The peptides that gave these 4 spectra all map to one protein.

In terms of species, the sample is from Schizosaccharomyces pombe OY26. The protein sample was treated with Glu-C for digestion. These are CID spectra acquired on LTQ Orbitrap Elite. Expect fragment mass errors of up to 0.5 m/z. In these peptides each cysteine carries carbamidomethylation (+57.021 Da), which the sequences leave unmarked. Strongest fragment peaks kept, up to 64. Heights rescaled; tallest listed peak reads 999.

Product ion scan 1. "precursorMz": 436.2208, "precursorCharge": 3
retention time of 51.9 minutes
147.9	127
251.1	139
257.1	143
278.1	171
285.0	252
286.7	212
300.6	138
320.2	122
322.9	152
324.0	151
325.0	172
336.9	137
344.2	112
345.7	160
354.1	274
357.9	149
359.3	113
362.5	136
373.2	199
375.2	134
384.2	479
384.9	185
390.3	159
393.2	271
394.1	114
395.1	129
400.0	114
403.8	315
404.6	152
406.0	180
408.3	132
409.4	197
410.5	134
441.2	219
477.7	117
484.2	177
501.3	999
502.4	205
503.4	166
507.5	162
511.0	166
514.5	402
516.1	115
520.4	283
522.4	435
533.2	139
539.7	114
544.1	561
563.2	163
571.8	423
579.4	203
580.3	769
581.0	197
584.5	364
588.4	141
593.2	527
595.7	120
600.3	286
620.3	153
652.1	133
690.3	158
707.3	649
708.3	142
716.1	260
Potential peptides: {"KLMQVNAKMDE": "99%"}
Assigned peaks:
y3 394.1
y5 593.2
y6 707.3
y6^2 354.1
y7^2 403.8
y9^2 533.2
b3 373.2
b4 501.3
b4^2 251.1
b5 600.3
b5^2 300.6
b6^2 357.9
b7^2 393.2
b10^2 580.3
b4-17 484.2
b7-18^2 384.2
b4 M+1 502.4
y6 M+1 708.3

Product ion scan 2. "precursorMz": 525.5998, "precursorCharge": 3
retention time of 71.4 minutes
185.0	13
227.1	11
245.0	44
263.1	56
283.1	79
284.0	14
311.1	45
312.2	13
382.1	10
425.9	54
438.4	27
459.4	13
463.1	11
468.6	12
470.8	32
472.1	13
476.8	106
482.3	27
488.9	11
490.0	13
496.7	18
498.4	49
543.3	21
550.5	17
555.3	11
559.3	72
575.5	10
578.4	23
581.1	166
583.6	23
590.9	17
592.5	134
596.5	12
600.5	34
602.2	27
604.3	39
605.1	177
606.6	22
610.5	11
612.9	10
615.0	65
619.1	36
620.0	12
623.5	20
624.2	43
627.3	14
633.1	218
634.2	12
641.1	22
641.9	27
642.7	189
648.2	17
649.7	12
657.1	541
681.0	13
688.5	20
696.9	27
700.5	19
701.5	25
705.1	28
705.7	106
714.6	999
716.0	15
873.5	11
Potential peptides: {"FYAKIARIGYEDE": "99%"}
Assigned peaks:
y2 263.1
y11^2 633.1
b2 311.1
b7^2 425.9
b10^2 592.5
b11^2 657.1
y2-18 245.0
a2 283.1
y12^2 or b12^2 714.6

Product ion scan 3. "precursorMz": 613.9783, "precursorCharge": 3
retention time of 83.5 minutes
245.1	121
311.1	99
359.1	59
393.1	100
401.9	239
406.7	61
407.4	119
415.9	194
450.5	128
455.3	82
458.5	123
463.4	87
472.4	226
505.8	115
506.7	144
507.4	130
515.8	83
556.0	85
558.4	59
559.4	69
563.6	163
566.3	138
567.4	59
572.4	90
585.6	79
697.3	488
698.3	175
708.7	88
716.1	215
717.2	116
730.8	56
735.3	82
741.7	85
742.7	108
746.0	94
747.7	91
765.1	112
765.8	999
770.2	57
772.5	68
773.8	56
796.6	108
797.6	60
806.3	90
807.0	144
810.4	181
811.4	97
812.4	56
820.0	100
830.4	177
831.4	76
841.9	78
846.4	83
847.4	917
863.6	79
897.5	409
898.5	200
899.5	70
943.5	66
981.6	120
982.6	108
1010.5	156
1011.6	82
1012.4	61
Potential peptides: {"SACRNQIISIMRVYE": "99%"}
Assigned peaks:
y2 311.1
y4 566.3
y5 697.3
y6 810.4
y7 897.5
y8 1010.5
y8^2 505.8
y13^2 841.9
b6^2 359.1
b7 830.4
b7^2 415.9
b8 943.5
b8^2 472.4
b9^2 515.8
b10^2 572.4
b12^2 716.1
b13^2 765.8
b14^2 847.4
b7-18^2 406.7
b9-18^2 506.7
y4 M+1 567.4
y5 M+1 698.3
y6 M+1 811.4
b7 M+1 831.4
y7 M+1 898.5
y8 M+1 1011.6

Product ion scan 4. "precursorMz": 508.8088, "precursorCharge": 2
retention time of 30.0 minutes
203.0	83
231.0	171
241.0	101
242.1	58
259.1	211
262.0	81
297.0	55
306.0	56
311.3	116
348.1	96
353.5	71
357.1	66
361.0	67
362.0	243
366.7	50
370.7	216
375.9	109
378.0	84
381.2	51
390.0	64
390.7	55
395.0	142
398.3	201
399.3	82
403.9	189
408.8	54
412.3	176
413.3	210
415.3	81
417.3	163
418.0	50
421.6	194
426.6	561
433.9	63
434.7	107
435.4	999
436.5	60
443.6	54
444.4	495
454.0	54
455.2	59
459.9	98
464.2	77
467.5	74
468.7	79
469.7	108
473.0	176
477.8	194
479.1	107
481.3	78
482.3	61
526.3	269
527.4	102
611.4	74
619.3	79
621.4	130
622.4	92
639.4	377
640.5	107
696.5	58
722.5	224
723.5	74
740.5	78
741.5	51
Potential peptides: {"RLKKLTEE": "99%"}
Assigned peaks:
y3 378.0
y5 619.3
b3 398.3
b4 526.3
b5 639.4
b6 740.5
b7^2 435.4
y2-18 259.1
b3-17 381.2
b5-18 621.4
b6-18 722.5
b4 M+1 527.4
b5 M+1 640.5

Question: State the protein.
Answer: Switch-activating protein 1 (sap1, P40847).

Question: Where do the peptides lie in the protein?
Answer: FYAKIARIGYEDE (59-71), SACRNQIISIMRVYE (79-93), RLKKLTEE (149-156), KLMQVNAKMDE (180-190).

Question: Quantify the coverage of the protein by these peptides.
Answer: 19% coverage, from 47 of 254 residues.